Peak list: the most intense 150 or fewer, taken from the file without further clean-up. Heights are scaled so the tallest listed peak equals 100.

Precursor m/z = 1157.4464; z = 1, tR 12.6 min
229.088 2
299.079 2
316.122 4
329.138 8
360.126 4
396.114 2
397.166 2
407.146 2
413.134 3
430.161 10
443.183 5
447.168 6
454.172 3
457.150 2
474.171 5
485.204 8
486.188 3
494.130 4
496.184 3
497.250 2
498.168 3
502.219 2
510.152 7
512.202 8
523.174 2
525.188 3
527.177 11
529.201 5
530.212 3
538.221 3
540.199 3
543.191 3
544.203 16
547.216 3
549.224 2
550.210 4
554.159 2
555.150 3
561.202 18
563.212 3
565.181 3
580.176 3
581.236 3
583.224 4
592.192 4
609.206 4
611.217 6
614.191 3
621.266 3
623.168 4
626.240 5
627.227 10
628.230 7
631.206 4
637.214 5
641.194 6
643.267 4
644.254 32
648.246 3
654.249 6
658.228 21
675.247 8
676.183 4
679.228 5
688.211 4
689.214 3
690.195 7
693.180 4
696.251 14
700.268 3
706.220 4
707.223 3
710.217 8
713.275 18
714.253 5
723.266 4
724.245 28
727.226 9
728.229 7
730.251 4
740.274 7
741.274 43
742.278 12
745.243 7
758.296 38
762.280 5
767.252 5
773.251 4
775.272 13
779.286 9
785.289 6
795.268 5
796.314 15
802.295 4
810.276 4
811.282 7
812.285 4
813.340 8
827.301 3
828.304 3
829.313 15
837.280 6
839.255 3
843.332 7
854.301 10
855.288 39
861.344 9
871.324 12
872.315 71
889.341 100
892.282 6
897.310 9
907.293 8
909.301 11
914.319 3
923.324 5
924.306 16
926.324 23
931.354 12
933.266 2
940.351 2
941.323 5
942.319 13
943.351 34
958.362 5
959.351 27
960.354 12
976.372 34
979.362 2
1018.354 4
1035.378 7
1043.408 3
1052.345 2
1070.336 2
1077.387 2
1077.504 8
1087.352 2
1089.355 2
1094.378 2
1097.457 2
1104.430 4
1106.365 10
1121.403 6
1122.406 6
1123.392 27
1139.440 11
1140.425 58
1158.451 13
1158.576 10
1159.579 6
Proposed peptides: {"DVNSNNNMSY": "firm"}
Calculated monoisotopic mass: 1156.4455 Da
Precursor mass error: -5.5 ppm
Matched intensity: 49%
Taxon: Homo sapiens
Fragment ions: internal NN at 229.088; internal NSN at 316.122; b3 at 329.138; internal NNM at 360.126; internal NSNN at 430.161; internal NNMS at 447.168; internal NNNM at 474.171; y4-H2O at 496.184; a5 at 502.219; b5-H2O at 512.202; b5 at 530.212; y5-NH3 at 611.217; b6-H2O at 626.240; b6-NH3 at 627.227; b6-NH3 M+1 at 628.230; b6 at 644.254; y6-H2O at 724.245; b7-H2O at 740.274; b7-NH3 at 741.274; b7-NH3 M+1 at 742.278; b7 at 758.296; y7-H2O at 811.282; y7-H2O M+1 at 812.285; y7 at 829.313; a8 at 861.344; b8-H2O at 871.324; b8-NH3 at 872.315; b8 at 889.341; y8-NH3 at 926.324; y8 at 943.351; b9-H2O at 958.362; b9-NH3 at 959.351; b9-NH3 M+1 at 960.354; b9 at 976.372; precursor-H2O at 1139.440; precursor-NH3 at 1140.425

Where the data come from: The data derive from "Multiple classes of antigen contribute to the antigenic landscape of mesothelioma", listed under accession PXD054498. The sample material stems from Homo sapiens. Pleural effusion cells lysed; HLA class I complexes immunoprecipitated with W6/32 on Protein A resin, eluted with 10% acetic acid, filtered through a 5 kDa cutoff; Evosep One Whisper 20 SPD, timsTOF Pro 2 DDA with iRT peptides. Conditions of this sample: material: pleural effusion cells; clinical group: epithelioid malignant pleural mesothelioma; extract: HLA class I peptides (W6/32 immunoprecipitation). Enzyme field: none; sample not digested. Instrument | Bruker Daltonics timsTOF series.